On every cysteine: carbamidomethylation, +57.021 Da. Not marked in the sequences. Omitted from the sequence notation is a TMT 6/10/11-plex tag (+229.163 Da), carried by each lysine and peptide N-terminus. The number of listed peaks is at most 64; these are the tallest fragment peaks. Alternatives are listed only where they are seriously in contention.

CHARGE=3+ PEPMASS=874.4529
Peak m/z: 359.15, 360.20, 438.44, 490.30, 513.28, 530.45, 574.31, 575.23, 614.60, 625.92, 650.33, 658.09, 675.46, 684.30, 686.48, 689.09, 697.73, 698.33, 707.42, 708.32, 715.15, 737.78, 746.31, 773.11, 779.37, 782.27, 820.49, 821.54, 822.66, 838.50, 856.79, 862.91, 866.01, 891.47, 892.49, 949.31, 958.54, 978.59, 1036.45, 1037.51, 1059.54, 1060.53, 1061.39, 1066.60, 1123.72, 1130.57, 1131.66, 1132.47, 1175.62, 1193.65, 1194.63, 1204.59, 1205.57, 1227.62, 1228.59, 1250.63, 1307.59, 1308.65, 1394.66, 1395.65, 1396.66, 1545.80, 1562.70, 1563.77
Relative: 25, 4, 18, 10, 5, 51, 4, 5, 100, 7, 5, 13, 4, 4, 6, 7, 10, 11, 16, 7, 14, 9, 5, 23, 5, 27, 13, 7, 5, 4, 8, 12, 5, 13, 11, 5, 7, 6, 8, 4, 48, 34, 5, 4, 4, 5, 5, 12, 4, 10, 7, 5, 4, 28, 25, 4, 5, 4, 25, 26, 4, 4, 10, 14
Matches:
1. EPGPPLASSQGGSPAPSPAGCGGK	99%
PTMs: only the fixed ones
Elemental formula: C106[13C]8H183N29[15N]2O37S
Calculated monoisotopic mass: 2620.3321 Da
Explained intensity: 80%
Neutral mass: 2620.337 Da
Fragment annotation:
359.15 → b1+
360.20 → b1+ isotope
438.44 → y7++
490.30 → y3+
513.28 → b3+
530.45 → y9++
614.60 → y11++
650.33 → y4+
658.09 → y12++
686.48 → y13++
698.33 → b13++
707.42 → b5+ or y5+
715.15 → y14++
746.31 → b14++
773.11 → b15-H2O++
779.37 → y15++
782.27 → b15++
820.49 → b6+
866.01 → y17++
891.47 → b7+
978.59 → b8+
1059.54 → y9+
1060.53 → y9+ isotope
1066.60 → b21++
1130.57 → y10+
1131.66 → y10+ isotope
1132.47 → y23++
1175.62 → b10-H2O+
1193.65 → b10+
1194.63 → b10+ isotope
1227.62 → y11+
1228.59 → y11+ isotope
1250.63 → b11+
1307.59 → b12+
1308.65 → b12+ isotope
1394.66 → b13+
1395.65 → b13+ isotope
1545.80 → b15-NH3+
1562.70 → b15+

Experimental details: This sample is of Homo sapiens origin. Experimental condition: run type: fraction series; strain: Jurkat; material: cells; health: T-cell acute lymphoblastic leukemia cell line; time: 4 hours; tmt channels: vehicle (DMSO) x3, ALV1 1 µM, ALV2 1 µM; fraction: 4. Protease: trypsin. The instrument was Orbitrap Fusion Lumos, and the fragmentation method was CID. Fragment tolerance: 0.5 m/z.